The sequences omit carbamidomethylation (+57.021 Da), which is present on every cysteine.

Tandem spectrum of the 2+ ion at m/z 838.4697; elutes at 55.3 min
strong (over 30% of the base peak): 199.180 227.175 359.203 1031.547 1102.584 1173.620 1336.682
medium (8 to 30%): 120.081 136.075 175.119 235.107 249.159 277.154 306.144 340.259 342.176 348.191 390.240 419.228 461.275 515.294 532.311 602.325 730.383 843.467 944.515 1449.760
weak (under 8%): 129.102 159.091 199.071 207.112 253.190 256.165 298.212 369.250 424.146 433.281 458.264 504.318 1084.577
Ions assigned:
| m/z | ion |
|---|---|
| 175.119 | y1 |
| 359.203 | y3 |
| 515.294 | y5 |
| 602.325 | y6 |
| 730.383 | y7 |
| 843.467 | y8 |
| 944.515 | y9 |
| 1031.547 | y10 |
| 1102.584 | y11 |
| 1173.620 | y12 |
| 1336.682 | y13 |
| 1449.760 | y14 |
| 227.175 | b2 |
| 340.259 | b3 |
| 342.176 | y3-17 |
| 1084.577 | y11-18 |
| 199.180 | a2 |
| 207.112 | int. YA-28 |
| 235.107 | int. YA |
| 249.159 | int. IY-28 |
| 277.154 | int. IY |
| 306.144 | int. YAA |
| 348.191 | int. IYA |
| 390.240 | int. LIY |
| 419.228 | int. IYAA |
| 461.275 | int. LIYA |
| 136.075 | imm(Y) |
Peptide: LLIYAASTLQSGVPSR [99%]
Monoisotopic mass: 1674.9305 Da
Intensity explained: 90%
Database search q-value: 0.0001
Measured neutral mass: 1674.925 Da

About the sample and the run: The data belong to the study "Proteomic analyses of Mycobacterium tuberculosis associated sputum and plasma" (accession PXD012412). Species in the dataset: Mycobacterium tuberculosis and Homo sapiens. Experimental condition: extract: FASP tryptic digest. Proteins were digested with trypsin. Note that the data were acquired on Q Exactive with HCD fragmentation.